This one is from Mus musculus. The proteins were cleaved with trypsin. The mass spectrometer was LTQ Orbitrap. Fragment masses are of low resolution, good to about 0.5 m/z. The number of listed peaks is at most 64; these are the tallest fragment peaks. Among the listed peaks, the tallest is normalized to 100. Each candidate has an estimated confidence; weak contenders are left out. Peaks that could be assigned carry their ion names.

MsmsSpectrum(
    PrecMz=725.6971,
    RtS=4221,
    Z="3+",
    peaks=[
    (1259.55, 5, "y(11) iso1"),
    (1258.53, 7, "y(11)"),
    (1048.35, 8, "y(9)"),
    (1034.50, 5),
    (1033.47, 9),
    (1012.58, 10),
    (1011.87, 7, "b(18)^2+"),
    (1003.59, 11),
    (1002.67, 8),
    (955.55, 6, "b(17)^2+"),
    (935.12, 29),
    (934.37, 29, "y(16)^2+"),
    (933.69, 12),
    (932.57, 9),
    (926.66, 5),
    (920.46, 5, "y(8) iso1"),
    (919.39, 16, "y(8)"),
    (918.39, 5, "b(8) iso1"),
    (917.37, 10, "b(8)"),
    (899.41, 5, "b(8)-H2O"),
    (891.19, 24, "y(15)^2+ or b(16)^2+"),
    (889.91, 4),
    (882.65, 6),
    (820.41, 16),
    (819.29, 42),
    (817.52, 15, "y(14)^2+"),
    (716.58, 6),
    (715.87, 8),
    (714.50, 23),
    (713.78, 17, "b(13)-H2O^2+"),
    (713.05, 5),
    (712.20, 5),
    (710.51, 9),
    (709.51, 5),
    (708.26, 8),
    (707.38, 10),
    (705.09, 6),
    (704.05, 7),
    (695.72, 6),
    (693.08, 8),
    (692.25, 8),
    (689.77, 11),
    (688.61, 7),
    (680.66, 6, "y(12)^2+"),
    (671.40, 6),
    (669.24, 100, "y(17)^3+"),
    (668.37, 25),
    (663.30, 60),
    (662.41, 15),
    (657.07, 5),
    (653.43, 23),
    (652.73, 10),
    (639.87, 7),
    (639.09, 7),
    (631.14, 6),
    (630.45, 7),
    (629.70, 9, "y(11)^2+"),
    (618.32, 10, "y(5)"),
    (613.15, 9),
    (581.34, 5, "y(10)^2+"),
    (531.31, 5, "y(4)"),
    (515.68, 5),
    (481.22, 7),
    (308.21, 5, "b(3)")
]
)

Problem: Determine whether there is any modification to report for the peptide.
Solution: Yes. To be listed: carbamidomethylation on C7 and a heavy SILAC label on K19.

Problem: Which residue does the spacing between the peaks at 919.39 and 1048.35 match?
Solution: They sit 128.96 apart, and that matches glutamate (E) (residue mass 129.04).

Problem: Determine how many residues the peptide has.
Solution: Its length is 19 residues.

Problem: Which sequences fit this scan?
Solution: VAHSFNC[+57.0215]TPIEGMLSHQLK[+6.0201]
Chance of being right: 99%

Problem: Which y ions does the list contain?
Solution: y4, y5, y8, y9, y10, y11, y12, y14, y16 and y17.

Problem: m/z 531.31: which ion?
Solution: The signal at m/z 531.31 is annotated y(4): the last 4 residues (HQLK), charge 1+.